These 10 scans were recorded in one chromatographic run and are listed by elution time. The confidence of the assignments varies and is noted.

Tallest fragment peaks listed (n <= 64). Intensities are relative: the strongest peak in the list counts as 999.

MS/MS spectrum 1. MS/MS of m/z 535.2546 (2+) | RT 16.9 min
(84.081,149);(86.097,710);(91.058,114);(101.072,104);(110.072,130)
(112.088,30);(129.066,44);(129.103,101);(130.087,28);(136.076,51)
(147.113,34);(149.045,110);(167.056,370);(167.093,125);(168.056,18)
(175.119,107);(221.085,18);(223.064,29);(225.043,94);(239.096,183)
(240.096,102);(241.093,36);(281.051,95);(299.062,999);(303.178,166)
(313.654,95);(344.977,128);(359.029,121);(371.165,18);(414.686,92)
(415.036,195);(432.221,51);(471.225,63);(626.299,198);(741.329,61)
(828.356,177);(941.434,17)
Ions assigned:
175.12: y1
303.18: y2
432.22: y3
626.30: y4
313.65: y4(2+)
741.33: y5
371.17: y5(2+)
828.36: y6
414.69: y6(2+)
941.43: y7
471.23: y7(2+)
129.07: b2
101.07: a2
86.10: immonium L/I
110.07: immonium H
112.09: immonium R-NH3
Suggested sequence: GALSDH[+57.0215]EQR
Certainty: 70%
Could also be: nothing close

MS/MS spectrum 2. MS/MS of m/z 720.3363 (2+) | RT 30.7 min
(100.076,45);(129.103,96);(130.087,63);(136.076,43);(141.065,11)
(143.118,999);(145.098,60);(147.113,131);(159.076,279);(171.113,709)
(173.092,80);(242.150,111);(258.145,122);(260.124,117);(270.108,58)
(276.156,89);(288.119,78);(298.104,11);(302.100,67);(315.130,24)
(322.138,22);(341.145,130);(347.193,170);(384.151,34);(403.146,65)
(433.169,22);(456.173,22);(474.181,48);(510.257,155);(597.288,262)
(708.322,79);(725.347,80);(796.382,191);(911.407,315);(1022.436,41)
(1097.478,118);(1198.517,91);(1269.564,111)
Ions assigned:
147.11: y1
276.16: y2
347.19: y3
510.26: y4
597.29: y5
725.35: y6
796.38: y7
911.41: y8
1097.48: y9
1198.52: y10
1269.56: y11
171.11: b2
242.15: b3
129.10: y1-H2O
130.09: y1-NH3
258.15: y2-H2O
708.32: y6-NH3
143.12: a2
145.10: internal AT-CO
173.09: internal AT
260.12: internal TE[+57.0215]-CO
270.11: internal TE[+57.0215]-H2O
288.12: internal TE[+57.0215]
302.10: internal E[+57.0215]D
315.13: internal DAQ
322.14: internal SYA
403.15: internal TE[+57.0215]D
474.18: internal ATE[+57.0215]D
136.08: immonium Y
Suggested sequence: AVATE[+57.0215]DAQSYAEK
Certainty: 90%
Could also be: nothing close
Molecular formula: C60H94N16O25 | Calculated mass: 1438.6576 Da | Error: +0.3 ppm | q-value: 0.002 | Residues the ladder does not order: A1-V2

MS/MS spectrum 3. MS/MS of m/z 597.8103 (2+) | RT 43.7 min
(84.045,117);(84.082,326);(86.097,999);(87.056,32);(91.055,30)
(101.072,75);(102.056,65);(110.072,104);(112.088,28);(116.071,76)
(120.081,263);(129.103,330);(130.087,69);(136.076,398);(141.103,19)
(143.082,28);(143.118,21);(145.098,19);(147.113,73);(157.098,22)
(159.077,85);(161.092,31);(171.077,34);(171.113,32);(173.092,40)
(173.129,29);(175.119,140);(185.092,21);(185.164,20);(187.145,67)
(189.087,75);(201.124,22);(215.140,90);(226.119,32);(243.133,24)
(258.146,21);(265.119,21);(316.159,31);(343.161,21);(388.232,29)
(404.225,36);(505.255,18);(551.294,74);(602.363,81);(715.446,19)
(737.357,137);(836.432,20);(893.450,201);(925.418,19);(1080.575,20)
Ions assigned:
175.12: y1
404.23: y3
551.29: y4
737.36: y5
836.43: y6
893.45: y7
189.09: b2
171.08: b2-H2O
161.09: a2
129.10: internal GV-CO
143.12: internal IG-CO
157.10: internal GV
171.11: internal IG
187.15: internal TI-CO
215.14: internal TI
343.16: internal GVE[+57.0215]
84.05: immonium Q-NH3
86.10: immonium L/I
101.07: immonium Q
112.09: immonium R-NH3
120.08: immonium F
Suggested sequence: STIGVE[+57.0215]FQTR
Certainty: 90%
Could also be: nothing close
Molecular formula: C51H83N15O18 | Calculated mass: 1193.6041 Da | Error: +1.7 ppm | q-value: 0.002 | Residues the ladder does not order: S1-T2, Q8-T9

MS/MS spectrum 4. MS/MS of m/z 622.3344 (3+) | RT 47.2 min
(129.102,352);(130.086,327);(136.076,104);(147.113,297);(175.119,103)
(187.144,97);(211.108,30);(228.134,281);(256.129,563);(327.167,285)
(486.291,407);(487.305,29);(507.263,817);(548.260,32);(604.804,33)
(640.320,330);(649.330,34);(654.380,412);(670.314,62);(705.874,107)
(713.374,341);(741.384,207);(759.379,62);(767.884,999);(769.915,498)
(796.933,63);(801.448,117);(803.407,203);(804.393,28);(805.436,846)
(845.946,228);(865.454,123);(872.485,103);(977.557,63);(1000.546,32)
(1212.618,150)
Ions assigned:
147.11: y1
1000.55: y9
1212.62: y11
713.37: y13(2+)
769.92: y14(2+)
805.44: y15(2+)
256.13: b2
327.17: b3
865.45: b8
767.88: b14(2+)
803.41: b15(2+)
129.10: y1-H2O
130.09: y1-NH3
759.38: b14-NH3(2+)
228.13: a2
670.31: internal PDEATR
Suggested sequence: [+27.9949]-NIAIGRPDEATRPDALK
Certainty: 75%
Could also be: nothing close

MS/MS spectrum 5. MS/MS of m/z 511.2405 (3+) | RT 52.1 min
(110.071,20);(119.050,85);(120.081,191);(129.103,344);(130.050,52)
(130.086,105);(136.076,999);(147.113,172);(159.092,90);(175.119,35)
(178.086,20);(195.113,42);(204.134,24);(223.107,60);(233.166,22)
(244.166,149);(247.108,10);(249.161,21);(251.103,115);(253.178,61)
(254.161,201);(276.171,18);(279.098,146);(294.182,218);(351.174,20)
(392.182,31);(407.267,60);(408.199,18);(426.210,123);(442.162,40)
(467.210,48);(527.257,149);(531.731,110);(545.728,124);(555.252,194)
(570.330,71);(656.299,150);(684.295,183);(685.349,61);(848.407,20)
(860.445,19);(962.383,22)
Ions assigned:
147.11: y1
294.18: y2
407.27: y3
204.13: y3(2+)
570.33: y4
685.35: y5
848.41: y6
254.16: b2
426.21: b3
555.25: b4
684.30: b5
962.38: b7
129.10: y1-H2O
130.09: y1-NH3
276.17: y2-H2O
408.20: b3-H2O
527.26: a4
656.30: a5
251.10: internal YD-CO
279.10: internal YD
392.18: internal DYL
442.16: internal YDY
120.08: immonium F
136.08: immonium Y
Suggested sequence: RPD[+57.0215]EEYDYLFK
Certainty: 70%
Could also be: nothing close

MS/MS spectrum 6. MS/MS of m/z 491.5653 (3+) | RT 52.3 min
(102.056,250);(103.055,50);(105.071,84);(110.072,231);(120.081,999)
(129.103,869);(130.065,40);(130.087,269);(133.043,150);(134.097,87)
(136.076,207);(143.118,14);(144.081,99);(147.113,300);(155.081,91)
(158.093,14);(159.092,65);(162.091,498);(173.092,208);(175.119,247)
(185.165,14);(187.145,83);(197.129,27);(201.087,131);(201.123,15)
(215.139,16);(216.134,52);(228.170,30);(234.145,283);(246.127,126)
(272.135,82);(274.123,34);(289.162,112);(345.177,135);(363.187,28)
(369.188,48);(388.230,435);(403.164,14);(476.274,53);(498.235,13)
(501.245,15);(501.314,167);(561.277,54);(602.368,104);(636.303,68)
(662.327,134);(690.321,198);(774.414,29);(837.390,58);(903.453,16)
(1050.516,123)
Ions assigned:
147.11: y1
234.15: y2
363.19: y3
476.27: y4
636.30: y5
561.28: b4
690.32: b5
837.39: b6
129.10: y1-H2O
130.09: y1-NH3
216.13: y2-H2O
345.18: y3-H2O
173.09: y3-H2O(2+)
272.14: b4-H2O(2+)
162.09: a1
662.33: a5
246.13: internal C[+57.0215]L-CO
274.12: internal C[+57.0215]L
403.16: internal C[+57.0215]LE
501.25: internal TRNE
102.06: immonium E
120.08: immonium F
133.04: immonium C(cam)
Suggested sequence: [+42.0106]-FTRNEFC[+57.0215]LESK
Certainty: 80%
Could also be: nothing close

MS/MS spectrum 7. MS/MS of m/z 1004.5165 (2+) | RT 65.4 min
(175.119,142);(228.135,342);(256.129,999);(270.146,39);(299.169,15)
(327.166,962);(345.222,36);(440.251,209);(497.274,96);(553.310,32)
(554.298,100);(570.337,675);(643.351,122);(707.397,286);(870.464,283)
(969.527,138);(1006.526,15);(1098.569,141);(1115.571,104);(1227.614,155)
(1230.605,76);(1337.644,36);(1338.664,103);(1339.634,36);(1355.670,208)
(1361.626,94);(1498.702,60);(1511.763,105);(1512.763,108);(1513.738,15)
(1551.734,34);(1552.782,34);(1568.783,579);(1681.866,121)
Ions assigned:
175.12: y1
570.34: y5
707.40: y6
870.46: y7
969.53: y8
1098.57: y9
1227.61: y10
1355.67: y11
1511.76: y13
1568.78: y14
1681.87: y15
256.13: b2
327.17: b3
440.25: b4
497.27: b5
554.30: b6
553.31: y5-NH3
228.14: a2
299.17: a3
1512.76: y13 M+1
Suggested sequence: [+27.9949]-NIAIGGVQEEVYHPNALR
Certainty: 90%
Could also be: nothing close
Molecular formula: C88H138N26O28 | Calculated mass: 2007.0174 Da | Error: +0.5 ppm | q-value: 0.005 | Species: Arabidopsis thaliana | Residues the ladder does not order: N1-I2, P14-L17

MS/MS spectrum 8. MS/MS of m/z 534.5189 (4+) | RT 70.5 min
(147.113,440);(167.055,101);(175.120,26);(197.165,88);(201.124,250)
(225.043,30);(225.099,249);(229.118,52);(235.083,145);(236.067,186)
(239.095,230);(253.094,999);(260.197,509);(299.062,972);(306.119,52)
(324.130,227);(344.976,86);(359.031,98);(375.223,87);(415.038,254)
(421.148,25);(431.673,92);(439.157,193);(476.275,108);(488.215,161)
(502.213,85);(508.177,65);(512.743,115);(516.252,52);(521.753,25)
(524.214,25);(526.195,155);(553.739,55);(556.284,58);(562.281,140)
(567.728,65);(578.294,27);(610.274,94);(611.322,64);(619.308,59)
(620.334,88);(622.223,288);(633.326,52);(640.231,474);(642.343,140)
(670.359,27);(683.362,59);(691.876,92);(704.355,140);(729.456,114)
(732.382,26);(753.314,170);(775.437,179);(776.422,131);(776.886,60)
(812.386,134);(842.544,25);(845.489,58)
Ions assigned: none
Suggested sequence: unassigned

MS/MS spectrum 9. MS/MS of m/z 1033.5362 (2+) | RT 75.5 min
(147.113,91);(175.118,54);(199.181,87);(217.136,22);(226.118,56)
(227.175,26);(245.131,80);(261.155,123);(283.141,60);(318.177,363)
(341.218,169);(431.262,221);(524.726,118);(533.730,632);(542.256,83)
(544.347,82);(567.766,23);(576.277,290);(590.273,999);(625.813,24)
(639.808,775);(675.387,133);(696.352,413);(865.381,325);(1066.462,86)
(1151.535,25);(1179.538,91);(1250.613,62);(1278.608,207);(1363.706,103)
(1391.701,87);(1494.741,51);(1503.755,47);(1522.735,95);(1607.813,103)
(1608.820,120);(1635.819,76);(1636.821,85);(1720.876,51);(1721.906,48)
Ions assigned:
147.11: y1
261.16: y2
318.18: y3
431.26: y4
544.35: y5
675.39: y6
542.26: b4
865.38: b7
1066.46: b9
533.73: b9(2+)
1179.54: b10
590.27: b10(2+)
1278.61: b11
639.81: b11(2+)
1391.70: b12
696.35: b12(2+)
1522.74: b13
1635.82: b14
524.73: b9-H2O(2+)
1250.61: a11
1363.71: a12
1494.74: a13
1607.81: a14
199.18: internal LI-CO
217.14: internal IM-CO
227.18: internal LI
245.13: internal IM
1608.82: a14 M+1
1636.82: b14 M+1
Suggested sequence: [+27.9949]-ELRDHADSNIVIMLIGNK
Certainty: 65%
Could also be: nothing close

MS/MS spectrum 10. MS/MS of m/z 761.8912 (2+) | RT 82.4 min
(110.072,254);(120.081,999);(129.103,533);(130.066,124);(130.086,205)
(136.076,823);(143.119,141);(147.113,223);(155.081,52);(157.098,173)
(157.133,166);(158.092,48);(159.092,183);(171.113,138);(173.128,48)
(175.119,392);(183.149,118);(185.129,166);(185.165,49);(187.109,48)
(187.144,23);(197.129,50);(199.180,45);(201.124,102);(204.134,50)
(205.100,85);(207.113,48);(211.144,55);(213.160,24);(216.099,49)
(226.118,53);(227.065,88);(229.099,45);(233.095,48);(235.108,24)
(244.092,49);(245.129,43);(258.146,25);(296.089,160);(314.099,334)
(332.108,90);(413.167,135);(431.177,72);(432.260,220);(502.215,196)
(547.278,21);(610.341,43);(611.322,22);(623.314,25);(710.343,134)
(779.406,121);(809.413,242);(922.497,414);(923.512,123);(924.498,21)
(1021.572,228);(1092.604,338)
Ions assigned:
175.12: y1
432.26: y4
547.28: y5
710.34: y6
809.41: y7
922.50: y8
1021.57: y9
1092.60: y10
332.11: b3
431.18: b4
502.22: b5
158.09: y1-NH3
245.13: y2-NH3
227.07: b2-H2O
314.10: b3-H2O
413.17: b4-H2O
143.12: internal VA-CO
171.11: internal VA
185.17: internal VI-CO
187.11: internal SV
213.16: internal VI
258.15: internal SVA
136.08: immonium Y
Suggested sequence: [+42.0106]-DSSVAVIVYDVASR
Certainty: 80%
Could also be: nothing close

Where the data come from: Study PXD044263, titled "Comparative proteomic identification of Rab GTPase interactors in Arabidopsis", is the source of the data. The material is from Arabidopsis thaliana. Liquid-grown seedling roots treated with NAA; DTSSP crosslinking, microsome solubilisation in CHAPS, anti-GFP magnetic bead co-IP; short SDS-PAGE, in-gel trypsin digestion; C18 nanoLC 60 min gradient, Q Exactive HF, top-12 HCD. Enzymatic digestion was performed using trypsin.